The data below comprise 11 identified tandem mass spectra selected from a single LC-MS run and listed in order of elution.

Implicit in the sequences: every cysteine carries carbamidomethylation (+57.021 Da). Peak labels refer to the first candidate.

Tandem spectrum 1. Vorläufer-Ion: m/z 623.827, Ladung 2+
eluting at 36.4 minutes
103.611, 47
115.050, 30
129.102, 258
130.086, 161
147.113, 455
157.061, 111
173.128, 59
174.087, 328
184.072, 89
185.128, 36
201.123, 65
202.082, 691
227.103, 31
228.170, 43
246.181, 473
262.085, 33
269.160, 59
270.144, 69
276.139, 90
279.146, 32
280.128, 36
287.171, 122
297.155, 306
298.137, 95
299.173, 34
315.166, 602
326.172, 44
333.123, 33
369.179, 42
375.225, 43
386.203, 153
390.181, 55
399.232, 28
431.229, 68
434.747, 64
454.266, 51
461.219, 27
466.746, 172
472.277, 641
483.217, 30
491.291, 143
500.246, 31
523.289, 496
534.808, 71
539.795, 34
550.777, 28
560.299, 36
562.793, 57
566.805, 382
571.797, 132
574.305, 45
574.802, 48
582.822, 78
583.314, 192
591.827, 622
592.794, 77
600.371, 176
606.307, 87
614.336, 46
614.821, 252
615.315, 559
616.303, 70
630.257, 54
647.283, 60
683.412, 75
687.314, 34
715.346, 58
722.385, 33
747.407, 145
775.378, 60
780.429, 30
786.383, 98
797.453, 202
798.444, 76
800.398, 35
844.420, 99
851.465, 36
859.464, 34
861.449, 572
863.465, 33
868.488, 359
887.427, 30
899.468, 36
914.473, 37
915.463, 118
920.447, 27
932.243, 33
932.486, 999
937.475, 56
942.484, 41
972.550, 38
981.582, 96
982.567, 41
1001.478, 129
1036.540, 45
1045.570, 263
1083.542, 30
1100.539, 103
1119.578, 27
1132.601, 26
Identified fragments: 147.11 [y1] | 246.18 [y2] | 375.23 [y3] | 472.28 [y4] | 600.37 [y5] | 747.41 [y6] | 861.45 [y7] | 431.23 [y7 2+] | 932.49 [y8] | 466.75 [y8 2+] | 1045.57 [y9] | 523.29 [y9 2+] | 1132.60 [y10] | 566.81 [y10 2+] | 202.08 [b2] | 315.17 [b3] | 386.20 [b4] | 500.25 [b5] | 647.28 [b6] | 775.38 [b7] | 1001.48 [b9] | 1100.54 [b10] | 550.78 [b10 2+] | 129.10 [y1-H2O] | 130.09 [y1-NH3] | 228.17 [y2-H2O] | 454.27 [y4-H2O] | 683.41 [y6-CH4SO] | 797.45 [y7-CH4SO] | 844.42 [y7-NH3] | 399.23 [y7-CH4SO 2+] | 868.49 [y8-CH4SO] | 914.47 [y8-H2O] | 915.46 [y8-NH3] | 434.75 [y8-CH4SO 2+] | 491.29 [y9-CH4SO 2+] | 534.81 [y10-CH4SO 2+] | 184.07 [b2-H2O] | 297.16 [b3-H2O] | 298.14 [b3-NH3] | 369.18 [b4-NH3] | 483.22 [b5-NH3] | 630.26 [b6-NH3] | 937.48 [b9-CH4SO] | 1036.54 [b10-CH4SO] | 174.09 [a2] | 287.17 [a3] | 591.83 [prec-CH4SO 2+] | 614.82 [prec-H2O 2+] | 615.32 [prec-NH3 2+] | 173.13 [internal SL-CO] | 185.13 [internal LA] | 201.12 [internal SL] | 227.10 [internal PE] | 262.09 [internal NM(ox)] | 276.14 [internal M(ox)K] | 299.17 [internal LAN] | 326.17 [internal PEV] | 333.12 [internal ANM(ox)] | 390.18 [internal NM(ox)K] | 461.22 [internal ANM(ox)K]
Rank 1: NSLANM(ox)KPEVK
Estimated confidence: 0.99
Protein: OmpA family protein (DWX27_06550, A0A3E4I2T6)

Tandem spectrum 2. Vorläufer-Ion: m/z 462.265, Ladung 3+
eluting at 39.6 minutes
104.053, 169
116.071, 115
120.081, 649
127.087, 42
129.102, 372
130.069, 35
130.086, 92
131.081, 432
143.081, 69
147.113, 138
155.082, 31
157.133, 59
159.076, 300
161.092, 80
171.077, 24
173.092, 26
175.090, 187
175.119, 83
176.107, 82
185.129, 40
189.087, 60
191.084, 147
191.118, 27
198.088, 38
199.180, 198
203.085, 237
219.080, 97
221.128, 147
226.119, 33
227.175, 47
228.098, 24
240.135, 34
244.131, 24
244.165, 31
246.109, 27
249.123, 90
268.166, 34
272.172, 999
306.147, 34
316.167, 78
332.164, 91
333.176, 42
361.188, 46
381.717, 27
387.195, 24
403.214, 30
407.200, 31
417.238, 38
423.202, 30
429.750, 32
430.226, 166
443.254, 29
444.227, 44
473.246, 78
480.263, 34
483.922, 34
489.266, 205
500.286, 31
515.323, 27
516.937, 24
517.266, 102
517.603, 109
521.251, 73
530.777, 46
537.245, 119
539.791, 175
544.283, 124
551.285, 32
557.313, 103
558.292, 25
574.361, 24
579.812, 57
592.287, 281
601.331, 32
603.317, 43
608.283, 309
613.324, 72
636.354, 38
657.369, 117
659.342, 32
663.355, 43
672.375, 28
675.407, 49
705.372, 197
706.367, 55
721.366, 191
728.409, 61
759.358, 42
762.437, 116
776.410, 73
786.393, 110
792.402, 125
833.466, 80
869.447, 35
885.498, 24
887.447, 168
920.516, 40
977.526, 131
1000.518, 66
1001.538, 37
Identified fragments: 175.12 [y1] | 272.17 [y2] | 387.20 [y3] | 500.29 [y4] | 601.33 [y5] | 672.38 [y6] | 579.81 [y10 2+] | 636.35 [y11 2+] | 227.18 [b2] | 885.50 [b8] | 443.25 [b8 2+] | 557.31 [b10 2+] | 199.18 [a2]
Rank 1: LLKDKDATIDPR
Estimated confidence: 0.99
Protein: DUF2764 domain-containing protein (DWX27_22730, A0A3E4L0J6)
Likely co-fragmented peptide: SAFTGSASTIKADK (3+, m/z 461.91): 147.11 [y1] | 159.08 [b2] | 306.15 [b3] | 333.18 [y3] | 574.36 [y5] | 675.41 [y6] | 762.44 [y7] | 977.53 [y10]

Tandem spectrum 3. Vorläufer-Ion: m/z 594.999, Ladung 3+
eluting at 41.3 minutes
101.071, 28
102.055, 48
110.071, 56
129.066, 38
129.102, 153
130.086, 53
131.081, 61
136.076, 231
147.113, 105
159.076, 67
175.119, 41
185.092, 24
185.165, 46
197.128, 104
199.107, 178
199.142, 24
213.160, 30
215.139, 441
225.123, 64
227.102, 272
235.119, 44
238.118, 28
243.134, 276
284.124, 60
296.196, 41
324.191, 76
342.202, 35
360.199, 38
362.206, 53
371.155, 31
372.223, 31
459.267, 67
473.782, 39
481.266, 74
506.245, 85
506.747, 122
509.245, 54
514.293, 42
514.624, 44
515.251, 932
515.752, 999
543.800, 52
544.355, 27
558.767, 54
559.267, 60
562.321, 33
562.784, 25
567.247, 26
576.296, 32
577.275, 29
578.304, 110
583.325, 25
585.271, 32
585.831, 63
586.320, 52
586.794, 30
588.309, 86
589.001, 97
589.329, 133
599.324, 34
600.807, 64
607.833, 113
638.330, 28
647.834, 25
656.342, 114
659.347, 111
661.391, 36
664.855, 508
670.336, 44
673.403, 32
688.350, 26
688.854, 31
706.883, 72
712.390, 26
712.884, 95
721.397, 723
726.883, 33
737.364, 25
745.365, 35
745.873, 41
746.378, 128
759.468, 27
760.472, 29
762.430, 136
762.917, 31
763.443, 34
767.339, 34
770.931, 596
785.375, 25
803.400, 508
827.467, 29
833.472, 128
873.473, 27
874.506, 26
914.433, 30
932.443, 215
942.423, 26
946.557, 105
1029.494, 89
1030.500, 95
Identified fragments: 147.11 [y1] | 544.36 [y4] | 673.40 [y5] | 543.80 [y8 2+] | 607.83 [y9 2+] | 664.86 [y10 2+] | 721.40 [y11 2+] | 481.27 [y11 3+] | 770.93 [y12 2+] | 514.29 [y12 3+] | 827.47 [y13 2+] | 243.13 [b2] | 342.20 [b3] | 129.10 [y1-H2O] | 130.09 [y1-NH3] | 599.32 [y9-NH3 2+] | 656.34 [y10-NH3 2+] | 712.39 [y11-H2O 2+] | 712.88 [y11-NH3 2+] | 225.12 [b2-H2O] | 324.19 [b3-H2O] | 102.06 [a1] | 215.14 [a2] | 589.33 [prec-NH3 3+] | 101.07 [immonium Q] | 514.62 [y12 3+ M+1]
Rank 1: ELVLNQRQEEIQRK
Estimated confidence: 0.99
Protein: Ribonuclease Y (rny, A0A139KXS6)

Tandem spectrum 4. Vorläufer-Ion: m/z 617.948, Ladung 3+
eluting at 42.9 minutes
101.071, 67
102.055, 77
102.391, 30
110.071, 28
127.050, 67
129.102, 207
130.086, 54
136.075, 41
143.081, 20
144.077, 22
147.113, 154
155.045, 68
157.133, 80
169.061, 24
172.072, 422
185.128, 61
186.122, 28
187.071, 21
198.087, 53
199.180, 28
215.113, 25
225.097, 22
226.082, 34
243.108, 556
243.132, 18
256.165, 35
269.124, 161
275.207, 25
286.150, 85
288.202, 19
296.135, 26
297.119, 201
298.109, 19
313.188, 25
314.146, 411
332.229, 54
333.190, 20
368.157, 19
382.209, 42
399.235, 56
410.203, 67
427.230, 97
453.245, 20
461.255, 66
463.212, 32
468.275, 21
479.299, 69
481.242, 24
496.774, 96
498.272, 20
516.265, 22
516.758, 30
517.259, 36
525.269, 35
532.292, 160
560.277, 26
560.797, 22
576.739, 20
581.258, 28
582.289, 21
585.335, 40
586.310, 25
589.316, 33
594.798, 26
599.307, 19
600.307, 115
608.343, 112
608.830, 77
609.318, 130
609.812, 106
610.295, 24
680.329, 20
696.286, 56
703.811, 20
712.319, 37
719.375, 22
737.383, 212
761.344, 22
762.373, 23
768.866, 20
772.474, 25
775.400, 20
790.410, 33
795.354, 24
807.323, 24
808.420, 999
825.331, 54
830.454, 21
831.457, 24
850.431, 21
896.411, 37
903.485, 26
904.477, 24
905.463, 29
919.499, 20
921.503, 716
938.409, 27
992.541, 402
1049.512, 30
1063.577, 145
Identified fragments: 147.11 [y1] | 581.26 [y5] | 696.29 [y6] | 825.33 [y7] | 938.41 [y8] | 712.32 [y12 2+] | 768.87 [y13 2+] | 187.07 [b2] | 129.10 [y1-H2O] | 130.09 [y1-NH3] | 517.26 [y5-CH4SO] | 807.32 [y7-H2O] | 703.81 [y12-NH3 2+] | 169.06 [b2-H2O] | 298.11 [b3-H2O] | 896.41 [b8-H2O] | 102.06 [a1] | 101.07 [immonium Q]
Rank 1: EGELNDKQLEDGM(ox)TEK
Estimated confidence: 0.90

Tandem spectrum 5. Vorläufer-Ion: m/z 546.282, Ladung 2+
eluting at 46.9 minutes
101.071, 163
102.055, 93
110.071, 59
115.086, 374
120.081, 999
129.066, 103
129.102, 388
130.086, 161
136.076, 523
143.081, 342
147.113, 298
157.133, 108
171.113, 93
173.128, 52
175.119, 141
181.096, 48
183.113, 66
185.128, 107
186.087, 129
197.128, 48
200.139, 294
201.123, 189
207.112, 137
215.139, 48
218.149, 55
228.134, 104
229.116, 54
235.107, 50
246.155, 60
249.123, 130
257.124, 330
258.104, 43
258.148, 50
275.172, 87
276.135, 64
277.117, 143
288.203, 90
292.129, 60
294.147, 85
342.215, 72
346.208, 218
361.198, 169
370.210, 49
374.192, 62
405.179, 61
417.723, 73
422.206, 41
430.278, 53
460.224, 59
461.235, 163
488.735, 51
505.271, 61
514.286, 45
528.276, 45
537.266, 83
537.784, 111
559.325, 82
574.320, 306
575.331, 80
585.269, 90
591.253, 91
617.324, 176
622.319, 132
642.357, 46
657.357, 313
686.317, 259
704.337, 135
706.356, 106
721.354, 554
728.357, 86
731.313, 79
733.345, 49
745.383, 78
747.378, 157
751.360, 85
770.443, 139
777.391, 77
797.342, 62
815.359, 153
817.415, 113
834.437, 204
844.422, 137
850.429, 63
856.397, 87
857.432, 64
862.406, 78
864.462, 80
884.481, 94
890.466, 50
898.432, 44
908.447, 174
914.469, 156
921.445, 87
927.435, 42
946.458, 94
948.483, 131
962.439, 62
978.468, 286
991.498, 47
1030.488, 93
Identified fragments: 175.12 [y1] | 246.16 [y2] | 430.28 [y4] | 559.33 [y5] | 706.36 [y6] | 777.39 [y7] | 921.45 [y9] | 978.47 [y10] | 171.11 [b2] | 228.13 [b3] | 342.22 [y3-NH3] | 642.36 [y6-CH4SO] | 914.47 [y10-CH4SO] | 200.14 [a3] | 102.06 [immonium E]
Rank 1: IGGSAM(ox)EAIAR
Estimated confidence: 0.90
Likely co-fragmented peptide: AANIM(ox)LDAGAK (2+, m/z 545.78): 143.08 [b2] | 147.11 [y1] | 218.15 [y2] | 257.12 [b3] | 275.17 [y3] | 346.21 [y4] | 370.21 [b4] | 461.24 [y5] | 574.32 [y6] | 721.35 [y7] | 834.44 [y8] | 948.48 [y9]

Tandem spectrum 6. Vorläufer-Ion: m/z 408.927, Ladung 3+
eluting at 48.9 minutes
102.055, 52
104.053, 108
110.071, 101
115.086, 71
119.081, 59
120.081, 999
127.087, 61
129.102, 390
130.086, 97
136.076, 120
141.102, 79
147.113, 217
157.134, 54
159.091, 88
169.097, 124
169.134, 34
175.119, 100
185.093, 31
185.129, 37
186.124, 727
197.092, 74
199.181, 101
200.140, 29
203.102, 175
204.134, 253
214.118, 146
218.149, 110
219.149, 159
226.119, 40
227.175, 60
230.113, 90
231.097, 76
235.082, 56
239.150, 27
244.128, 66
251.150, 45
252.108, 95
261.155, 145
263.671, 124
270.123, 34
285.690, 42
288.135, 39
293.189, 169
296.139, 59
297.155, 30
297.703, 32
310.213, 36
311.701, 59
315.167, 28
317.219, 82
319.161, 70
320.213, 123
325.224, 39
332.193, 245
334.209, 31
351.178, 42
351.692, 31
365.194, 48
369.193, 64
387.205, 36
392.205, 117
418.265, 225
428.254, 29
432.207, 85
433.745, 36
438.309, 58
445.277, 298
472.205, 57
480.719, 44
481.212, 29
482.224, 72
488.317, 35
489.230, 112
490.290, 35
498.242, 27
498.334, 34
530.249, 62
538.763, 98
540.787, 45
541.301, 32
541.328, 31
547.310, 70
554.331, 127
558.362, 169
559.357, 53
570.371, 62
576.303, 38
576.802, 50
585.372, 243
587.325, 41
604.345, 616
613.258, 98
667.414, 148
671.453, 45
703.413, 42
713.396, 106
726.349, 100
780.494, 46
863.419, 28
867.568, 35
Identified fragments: 147.11 [y1] | 261.16 [y2] | 332.19 [y3] | 445.28 [y4] | 558.36 [y5] | 671.45 [y6] | 867.57 [y8] | 498.33 [y9 2+] | 230.11 [b2] | 554.33 [b5] | 667.41 [b6] | 334.21 [b6 2+] | 780.49 [b7] | 129.10 [y1-H2O] | 130.09 [y1-NH3] | 244.13 [y2-NH3] | 315.17 [y3-NH3] | 428.25 [y4-NH3] | 541.33 [y5-NH3]
Rank 1: TQKPVLLIANK
Estimated confidence: 0.99
Protein: GTPase Der (der, A0A139LTP4)
Likely co-fragmented peptide: NVWTVAK (2+, m/z 409.23): 214.12 [b2] | 218.15 [y2] | 317.22 [y3] | 418.27 [y4] | 604.35 [y5] | 703.41 [y6]

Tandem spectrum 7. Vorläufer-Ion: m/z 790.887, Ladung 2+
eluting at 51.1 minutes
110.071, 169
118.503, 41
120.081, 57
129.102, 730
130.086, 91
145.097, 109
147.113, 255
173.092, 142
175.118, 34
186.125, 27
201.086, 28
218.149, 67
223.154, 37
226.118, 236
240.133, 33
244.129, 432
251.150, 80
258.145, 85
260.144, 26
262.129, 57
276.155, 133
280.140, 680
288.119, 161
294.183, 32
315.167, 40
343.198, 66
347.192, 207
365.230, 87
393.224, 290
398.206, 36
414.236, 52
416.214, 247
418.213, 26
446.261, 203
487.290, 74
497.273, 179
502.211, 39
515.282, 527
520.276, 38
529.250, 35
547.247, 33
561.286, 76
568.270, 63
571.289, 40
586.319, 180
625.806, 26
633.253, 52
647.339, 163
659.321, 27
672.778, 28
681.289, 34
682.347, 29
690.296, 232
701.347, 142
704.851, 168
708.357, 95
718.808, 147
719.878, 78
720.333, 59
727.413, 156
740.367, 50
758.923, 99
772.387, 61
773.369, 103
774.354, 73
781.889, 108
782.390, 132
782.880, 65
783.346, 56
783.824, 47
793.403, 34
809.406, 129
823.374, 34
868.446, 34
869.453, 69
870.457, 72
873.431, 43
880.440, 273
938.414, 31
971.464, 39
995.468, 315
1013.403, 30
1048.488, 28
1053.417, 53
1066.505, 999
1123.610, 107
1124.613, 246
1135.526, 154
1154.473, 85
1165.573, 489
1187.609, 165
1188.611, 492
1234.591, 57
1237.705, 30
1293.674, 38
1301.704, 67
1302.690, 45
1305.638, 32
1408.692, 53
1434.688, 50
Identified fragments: 147.11 [y1] | 276.16 [y2] | 347.19 [y3] | 446.26 [y4] | 561.29 [y5] | 708.36 [y6] | 809.41 [y7] | 880.44 [y8] | 995.47 [y9] | 1066.51 [y10] | 1165.57 [y11] | 1293.67 [y12] | 647.34 [y12 2+] | 1408.69 [y13] | 704.85 [y13 2+] | 740.37 [y14 2+] | 173.09 [b2] | 288.12 [b3] | 416.21 [b4] | 515.28 [b5] | 586.32 [b6] | 701.35 [b7] | 772.39 [b8] | 873.43 [b9] | 1135.53 [b11] | 568.27 [b11 2+] | 1234.59 [b12] | 1305.64 [b13] | 129.10 [y1-H2O] | 130.09 [y1-NH3] | 258.15 [y2-H2O] | 1048.49 [y10-H2O] | 398.21 [b4-H2O] | 497.27 [b5-H2O] | 145.10 [a2] | 487.29 [a5] | 781.89 [prec-H2O 2+] | 201.09 [internal AE] | 244.13 [internal DK] | 315.17 [internal ADK] | 343.20 [internal DKV] | 414.24 [internal ADKV] | 120.08 [immonium F] | 782.39 [prec-H2O 2+ M+1]
Rank 1: TADKVADATFDVAEK
Estimated confidence: 0.90

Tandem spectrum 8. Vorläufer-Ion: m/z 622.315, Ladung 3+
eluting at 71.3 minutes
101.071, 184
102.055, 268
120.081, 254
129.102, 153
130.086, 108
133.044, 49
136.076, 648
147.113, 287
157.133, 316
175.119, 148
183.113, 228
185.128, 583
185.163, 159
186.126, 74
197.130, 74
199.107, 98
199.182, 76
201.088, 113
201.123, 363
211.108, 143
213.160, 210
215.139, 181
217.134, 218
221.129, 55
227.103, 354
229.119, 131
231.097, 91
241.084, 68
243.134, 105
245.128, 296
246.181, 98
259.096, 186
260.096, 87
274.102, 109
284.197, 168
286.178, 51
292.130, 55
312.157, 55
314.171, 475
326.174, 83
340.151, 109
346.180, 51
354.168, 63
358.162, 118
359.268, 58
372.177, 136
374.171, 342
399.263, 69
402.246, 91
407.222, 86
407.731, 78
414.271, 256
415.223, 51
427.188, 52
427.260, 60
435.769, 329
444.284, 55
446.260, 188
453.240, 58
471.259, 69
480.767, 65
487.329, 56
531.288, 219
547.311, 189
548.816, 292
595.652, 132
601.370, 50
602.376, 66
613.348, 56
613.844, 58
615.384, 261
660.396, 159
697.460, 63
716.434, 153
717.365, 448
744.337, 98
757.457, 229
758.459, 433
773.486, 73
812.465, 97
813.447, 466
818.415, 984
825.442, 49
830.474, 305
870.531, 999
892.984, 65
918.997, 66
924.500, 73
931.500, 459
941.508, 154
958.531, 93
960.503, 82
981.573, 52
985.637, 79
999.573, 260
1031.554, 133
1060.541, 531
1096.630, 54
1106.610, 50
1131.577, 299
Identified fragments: 147.11 [y1] | 246.18 [y2] | 359.27 [y3] | 487.33 [y4] | 615.38 [y6] | 716.43 [y7] | 830.47 [y8] | 958.53 [y9] | 229.12 [b2] | 358.16 [b3] | 744.34 [b7] | 129.10 [y1-H2O] | 130.09 [y1-NH3] | 812.47 [y8-H2O] | 813.45 [y8-NH3] | 407.22 [y8-NH3 2+] | 941.51 [y9-NH3] | 471.26 [y9-NH3 2+] | 211.11 [b2-H2O] | 340.15 [b3-H2O] | 453.24 [b4-H2O] | 102.06 [a1] | 201.12 [a2] | 274.10 [internal SDA] | 101.07 [immonium Q] | 136.08 [immonium Y]
Rank 1: EVELSDAYQNTGAQLVK
Estimated confidence: 0.99
Protein: Chaperonin GroEL (groL, A0A414L7M1)
Likely co-fragmented peptide: FPEPIITPTTK (2+, m/z 622.35): 245.13 [b2] | 374.17 [b3] | 446.26 [y4] | 547.31 [y5] | 660.40 [y6] | 870.53 [y8] | 999.57 [y9] | 1096.63 [y10]

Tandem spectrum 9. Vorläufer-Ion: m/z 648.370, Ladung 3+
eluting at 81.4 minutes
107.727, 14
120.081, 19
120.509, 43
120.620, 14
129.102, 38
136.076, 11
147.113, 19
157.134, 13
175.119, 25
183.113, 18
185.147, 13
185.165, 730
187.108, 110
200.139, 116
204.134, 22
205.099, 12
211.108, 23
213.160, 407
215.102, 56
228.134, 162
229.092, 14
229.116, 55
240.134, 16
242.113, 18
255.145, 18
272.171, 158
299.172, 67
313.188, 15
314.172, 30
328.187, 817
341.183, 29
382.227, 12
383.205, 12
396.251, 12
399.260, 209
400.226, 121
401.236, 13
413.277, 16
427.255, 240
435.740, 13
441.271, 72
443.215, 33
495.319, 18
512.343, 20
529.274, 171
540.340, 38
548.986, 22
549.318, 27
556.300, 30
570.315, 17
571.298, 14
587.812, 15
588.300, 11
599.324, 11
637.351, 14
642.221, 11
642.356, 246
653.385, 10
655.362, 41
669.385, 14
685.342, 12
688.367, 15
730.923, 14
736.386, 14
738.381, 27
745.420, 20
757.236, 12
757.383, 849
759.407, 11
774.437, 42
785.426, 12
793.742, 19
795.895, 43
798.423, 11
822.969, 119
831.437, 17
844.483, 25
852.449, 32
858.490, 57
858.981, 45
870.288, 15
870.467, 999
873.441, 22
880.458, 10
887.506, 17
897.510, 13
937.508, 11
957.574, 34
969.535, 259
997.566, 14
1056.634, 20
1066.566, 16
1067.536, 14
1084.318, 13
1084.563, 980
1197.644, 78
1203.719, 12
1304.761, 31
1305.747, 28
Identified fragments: 147.11 [y1] | 204.13 [y2] | 745.42 [y7] | 844.48 [y8] | 957.57 [y9] | 1056.63 [y10] | 1203.72 [y11] | 1304.76 [y12] | 730.92 [y14 2+] | 774.44 [y15 2+] | 822.97 [y16 2+] | 548.99 [y16 3+] | 858.49 [y17 2+] | 228.13 [b2] | 299.17 [b3] | 129.10 [y1-H2O] | 187.11 [y2-NH3] | 599.32 [y6-H2O] | 211.11 [b2-NH3] | 200.14 [a2] | 642.36 [prec-H2O 3+] | 120.08 [immonium F] | 549.32 [y16 3+ M+1]
Rank 1: NLAPSGVTFVIVKNDALGK
Estimated confidence: 0.90
Protein: Phosphoserine aminotransferase (serC, A0A412Y0Q8)
Likely co-fragmented peptide: VLDVIDLEQPR (2+, m/z 648.86): 175.12 [y1] | 213.16 [b2] | 272.17 [y2] | 328.19 [b3] | 427.26 [b4] | 529.27 [y4] | 540.34 [b5] | 655.36 [b6] | 757.38 [y6] | 870.47 [y7] | 969.54 [y8] | 1084.56 [y9] | 1197.64 [y10]

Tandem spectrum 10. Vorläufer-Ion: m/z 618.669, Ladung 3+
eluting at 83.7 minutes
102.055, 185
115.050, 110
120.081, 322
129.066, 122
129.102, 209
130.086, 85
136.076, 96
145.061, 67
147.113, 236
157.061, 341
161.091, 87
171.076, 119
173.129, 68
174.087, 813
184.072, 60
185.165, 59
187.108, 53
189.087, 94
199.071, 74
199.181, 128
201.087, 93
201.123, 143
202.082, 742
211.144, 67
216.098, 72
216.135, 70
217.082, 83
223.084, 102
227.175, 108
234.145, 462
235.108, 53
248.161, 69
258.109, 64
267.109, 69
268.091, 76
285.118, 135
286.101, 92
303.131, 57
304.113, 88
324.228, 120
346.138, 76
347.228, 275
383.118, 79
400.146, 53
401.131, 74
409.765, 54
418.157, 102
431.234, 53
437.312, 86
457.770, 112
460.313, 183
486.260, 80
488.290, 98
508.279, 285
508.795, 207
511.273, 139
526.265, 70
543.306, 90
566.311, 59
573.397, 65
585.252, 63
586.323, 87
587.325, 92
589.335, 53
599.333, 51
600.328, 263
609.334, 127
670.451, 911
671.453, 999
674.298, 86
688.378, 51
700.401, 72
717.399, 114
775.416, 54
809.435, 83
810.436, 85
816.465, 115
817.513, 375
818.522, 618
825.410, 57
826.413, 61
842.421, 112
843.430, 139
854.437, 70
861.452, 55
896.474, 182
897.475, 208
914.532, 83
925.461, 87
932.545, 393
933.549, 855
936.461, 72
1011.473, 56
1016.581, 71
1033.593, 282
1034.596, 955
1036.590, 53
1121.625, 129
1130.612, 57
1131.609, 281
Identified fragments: 147.11 [y1] | 488.29 [y4] | 589.34 [y5] | 717.40 [y6] | 816.47 [y7] | 227.18 [b2] | 854.44 [b9] | 925.46 [b10] | 129.10 [y1-H2O] | 130.09 [y1-NH3] | 199.18 [a2] | 102.06 [immonium E]
Rank 1: LLAEGPSEGALVQTPIMK
Estimated confidence: 0.90
Likely co-fragmented peptide: NSTDFPLLLSK (2+, m/z 617.84): 202.08 [b2] | 234.15 [y2] | 303.13 [b3] | 347.23 [y3] | 418.16 [b4] | 460.31 [y4] | 573.40 [y5] | 670.45 [y6] | 817.51 [y7] | 932.55 [y8] | 1033.59 [y9]

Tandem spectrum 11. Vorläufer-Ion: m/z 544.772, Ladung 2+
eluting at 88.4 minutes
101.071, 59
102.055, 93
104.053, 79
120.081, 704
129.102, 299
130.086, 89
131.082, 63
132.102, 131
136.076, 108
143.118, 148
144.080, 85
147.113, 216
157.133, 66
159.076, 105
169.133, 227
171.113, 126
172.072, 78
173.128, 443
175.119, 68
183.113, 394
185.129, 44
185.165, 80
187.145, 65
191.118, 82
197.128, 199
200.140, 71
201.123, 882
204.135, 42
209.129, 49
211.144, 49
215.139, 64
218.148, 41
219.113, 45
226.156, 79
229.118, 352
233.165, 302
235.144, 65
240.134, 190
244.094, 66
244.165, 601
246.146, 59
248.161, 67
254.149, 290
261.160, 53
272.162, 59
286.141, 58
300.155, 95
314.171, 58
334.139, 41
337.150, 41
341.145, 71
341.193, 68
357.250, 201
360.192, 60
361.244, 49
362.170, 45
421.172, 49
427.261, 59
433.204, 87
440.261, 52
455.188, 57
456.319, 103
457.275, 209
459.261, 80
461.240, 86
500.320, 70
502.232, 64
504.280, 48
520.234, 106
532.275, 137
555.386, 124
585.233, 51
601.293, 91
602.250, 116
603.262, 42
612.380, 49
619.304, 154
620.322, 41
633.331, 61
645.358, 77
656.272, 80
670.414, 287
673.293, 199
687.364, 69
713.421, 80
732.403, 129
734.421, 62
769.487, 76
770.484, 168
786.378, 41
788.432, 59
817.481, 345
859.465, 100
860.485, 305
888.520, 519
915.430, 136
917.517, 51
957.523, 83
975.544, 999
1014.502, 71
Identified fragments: 132.10 [y1] | 246.15 [y2] | 341.15 [b3] | 455.19 [b4] | 602.25 [b5] | 673.29 [b6] | 786.38 [b7] | 229.12 [y2-NH3] | 286.14 [y3-NH3] | 585.23 [b5-NH3] | 656.27 [b6-NH3] | 102.06 [immonium E] | 120.08 [immonium F]
Rank 1: NPENFALGNI
Estimated confidence: 0.90
Protein: Acyltransferase (DWX27_17325, A0A3E4KUA5)
Likely co-fragmented peptide: ISAFDVVLPK (2+, m/z 544.82): 147.11 [y1] | 201.12 [b2] | 244.17 [y2] | 272.16 [b3] | 357.25 [y3] | 456.32 [y4] | 555.39 [y5] | 670.41 [y6] | 817.48 [y7] | 888.52 [y8] | 975.54 [y9]

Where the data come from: The study asks how gut Bacteroides and Parabacteroides hosts adapt to persistent phage infection (crAss-like and other phages), allowing phage and host to coexist. Four phage-host pairs were serially co-cultured with phage, or without phage as controls, for 5 days in FAB medium, with 4 biological replicates each. Cell pellets and culture supernatants were collected at mid-log phase on day 5 for proteomics. The proteins had been digested by trypsin. MS/MS on Orbitrap Exploris 480, fragmentation by HCD.